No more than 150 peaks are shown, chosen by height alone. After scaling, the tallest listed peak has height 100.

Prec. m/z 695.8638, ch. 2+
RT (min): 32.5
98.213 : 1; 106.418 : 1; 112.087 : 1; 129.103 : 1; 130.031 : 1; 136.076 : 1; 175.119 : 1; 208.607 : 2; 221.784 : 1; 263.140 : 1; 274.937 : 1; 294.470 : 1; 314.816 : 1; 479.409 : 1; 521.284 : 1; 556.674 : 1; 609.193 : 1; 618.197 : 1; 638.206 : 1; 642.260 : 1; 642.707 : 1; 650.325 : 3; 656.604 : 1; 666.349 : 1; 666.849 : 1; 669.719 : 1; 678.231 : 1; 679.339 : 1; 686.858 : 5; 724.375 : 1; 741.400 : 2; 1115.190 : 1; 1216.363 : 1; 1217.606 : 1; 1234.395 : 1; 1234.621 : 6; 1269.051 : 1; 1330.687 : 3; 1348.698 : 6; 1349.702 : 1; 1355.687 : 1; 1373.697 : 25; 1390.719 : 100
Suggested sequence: RRLAEDEAFQR
ID confidence: 0.60
Could also be: anything else, 0.40
Neutral mass: 1389.713 Da
Peak annotations: 112.087 = imm(R-NH3); 175.119 = y1; 521.284 = y4; 650.325 = y5; 686.858 = precursor-H2O(2+); 724.375 = b6-NH3; 741.400 = b6; 1217.606 = y10-NH3; 1234.621 = y10; 1390.719 = precursor

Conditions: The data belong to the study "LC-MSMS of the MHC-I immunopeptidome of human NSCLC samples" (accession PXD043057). The sample originates from Homo sapiens. These peptides were analyzed without prior protease digestion. MS used: orbitrap.